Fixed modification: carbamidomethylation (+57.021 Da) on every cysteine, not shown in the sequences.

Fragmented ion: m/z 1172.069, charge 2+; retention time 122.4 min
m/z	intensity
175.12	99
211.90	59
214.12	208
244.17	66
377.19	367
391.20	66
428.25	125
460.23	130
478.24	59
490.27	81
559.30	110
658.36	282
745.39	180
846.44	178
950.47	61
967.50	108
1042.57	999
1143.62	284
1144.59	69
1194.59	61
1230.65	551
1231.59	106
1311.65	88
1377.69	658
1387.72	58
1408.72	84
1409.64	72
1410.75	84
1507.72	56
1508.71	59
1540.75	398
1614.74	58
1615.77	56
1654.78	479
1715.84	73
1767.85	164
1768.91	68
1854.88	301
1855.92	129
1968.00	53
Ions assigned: y2 +PK = 244.17; y4 +PS = 428.25; y15 = 1715.84; y13-17 = 1540.75
Plausible peptides:
1. FFGEFTGFVDMCVQHIPSPK, 60%

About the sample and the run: The sample originates from Homo sapiens. The sample: strain: HK-2; material: cells; treatment: sodium oxalate. Cleavage enzyme: trypsin. Acquisition: HCD on Q Exactive.